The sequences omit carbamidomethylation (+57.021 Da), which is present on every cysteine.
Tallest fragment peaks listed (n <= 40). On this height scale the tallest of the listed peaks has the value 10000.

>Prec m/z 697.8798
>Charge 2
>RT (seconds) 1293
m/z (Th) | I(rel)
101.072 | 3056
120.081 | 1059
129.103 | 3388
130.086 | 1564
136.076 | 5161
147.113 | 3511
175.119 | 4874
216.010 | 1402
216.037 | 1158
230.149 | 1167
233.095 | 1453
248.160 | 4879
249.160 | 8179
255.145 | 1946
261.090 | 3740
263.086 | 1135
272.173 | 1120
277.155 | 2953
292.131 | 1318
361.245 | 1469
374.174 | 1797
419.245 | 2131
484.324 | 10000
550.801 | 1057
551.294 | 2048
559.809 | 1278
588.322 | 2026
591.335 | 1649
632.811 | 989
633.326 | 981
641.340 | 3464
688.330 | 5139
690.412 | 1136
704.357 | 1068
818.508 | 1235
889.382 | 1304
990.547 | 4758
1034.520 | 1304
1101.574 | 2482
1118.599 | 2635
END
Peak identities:
| m/z | ion |
|---|---|
| 147.113 | y(1) +K |
| 248.160 | y(2) +T |
| 361.245 | y(3) +I |
| 591.335 | y(5) +TE |
| 690.412 | y(6) +V |
| 818.508 | y(7) +K |
| 990.547 | y(9) +GD |
| 1118.599 | y(10) +Q |
| 559.809 | y(10)(2+) |
| 641.340 | y(11)(2+) +Y |
| 277.155 | b(2) +IY |
| 1034.520 | b(9) |
| 129.103 | y(1)-18 |
| 130.086 | y(1)-17 |
| 230.149 | y(2)-18 |
| 1101.574 | y(10)-17 |
| 550.801 | y(10)-18(2+) |
| 551.294 | y(10)-17(2+) |
| 688.330 | b(6)-17 |
| 249.160 | a(2) |
| 292.131 | YQ internal |
| 101.072 | Imm-Q |
| 136.076 | Imm-Y |
ID: IYQGDKVTEITK
Estimated probability: 99%
Lower-ranked matches: none
Mods: none
Share of listed intensity explained: 63%
Order not fixed by the main ion series: G4-D5, T8-E9

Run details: Species of origin: Giardia duodenalis assemblage B. Recorded for this sample: strain: WBC6; material: trophozoites; genotype: wild type (untransfected); medium: modified TYI-S-33. Proteins were digested with trypsin. Instrument: Q Exactive HF (fragmentation by HCD).